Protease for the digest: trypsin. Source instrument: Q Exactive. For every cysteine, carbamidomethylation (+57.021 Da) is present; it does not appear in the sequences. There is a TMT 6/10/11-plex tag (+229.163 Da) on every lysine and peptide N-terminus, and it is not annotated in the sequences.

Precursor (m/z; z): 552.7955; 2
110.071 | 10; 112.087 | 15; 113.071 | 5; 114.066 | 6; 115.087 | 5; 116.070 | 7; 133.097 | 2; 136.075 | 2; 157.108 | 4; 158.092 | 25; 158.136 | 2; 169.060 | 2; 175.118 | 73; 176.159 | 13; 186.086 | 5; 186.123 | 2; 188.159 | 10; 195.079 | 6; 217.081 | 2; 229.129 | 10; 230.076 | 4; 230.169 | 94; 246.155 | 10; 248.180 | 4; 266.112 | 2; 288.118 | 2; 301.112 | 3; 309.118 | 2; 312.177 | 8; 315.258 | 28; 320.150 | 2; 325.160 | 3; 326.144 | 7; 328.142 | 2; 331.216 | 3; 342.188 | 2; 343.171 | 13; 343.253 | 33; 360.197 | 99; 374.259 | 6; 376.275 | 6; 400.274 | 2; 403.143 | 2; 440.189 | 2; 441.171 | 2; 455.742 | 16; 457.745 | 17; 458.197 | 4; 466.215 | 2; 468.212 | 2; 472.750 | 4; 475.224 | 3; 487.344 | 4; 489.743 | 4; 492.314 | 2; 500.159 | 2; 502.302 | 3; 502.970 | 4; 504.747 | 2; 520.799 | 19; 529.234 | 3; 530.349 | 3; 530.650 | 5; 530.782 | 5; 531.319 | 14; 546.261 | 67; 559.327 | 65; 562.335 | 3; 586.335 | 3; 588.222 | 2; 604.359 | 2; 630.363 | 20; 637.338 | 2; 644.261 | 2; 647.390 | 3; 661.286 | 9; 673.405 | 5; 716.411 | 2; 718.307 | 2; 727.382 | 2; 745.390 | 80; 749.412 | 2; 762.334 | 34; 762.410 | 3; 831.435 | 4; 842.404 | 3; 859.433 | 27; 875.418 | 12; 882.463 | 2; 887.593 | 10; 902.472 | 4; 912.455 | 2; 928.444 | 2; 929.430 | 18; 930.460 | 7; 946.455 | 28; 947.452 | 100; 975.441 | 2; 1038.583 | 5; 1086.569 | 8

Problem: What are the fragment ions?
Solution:
ion	m/z
y1 +R	175.118
y2 +A	246.155
y3 +N	360.197
y4 +D	475.224
y5 +A	546.261
y6 +D	661.286
y7 +T	762.334
b1 +I	343.253
b3 +TD	559.327
b4 +A	630.363
b5 +D	745.390
b6 +N	859.433
b7 +A	930.460
y1-18	157.108
y1-17	158.092
y2-17	229.129
y3-18	342.188
y3-17	343.171
y4-17	458.197
y5-17	529.234
y6-17	644.261
b5-18	727.382
b6-17	842.404
b7-18	912.455
a1	315.258
a6	831.435
a7	902.472
internal NA	186.086
internal TD	217.081
internal DN	230.076
internal TDA	288.118
internal ADN	301.112
internal TDAD	403.143
imm. R-17	112.087
cleaved tag	230.169

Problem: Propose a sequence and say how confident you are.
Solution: ITDADNAR [firm]

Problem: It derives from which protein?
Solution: Glucosidase 2 subunit beta (NEMVEDRAFT_v1g245724, A7SJQ2), residues 377 to 384.

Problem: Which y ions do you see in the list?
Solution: y1, y2, y3, y4, y5, y6 and y7.

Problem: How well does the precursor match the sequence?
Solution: Error in ppm: -0.9 (calculated m/z 552.7960).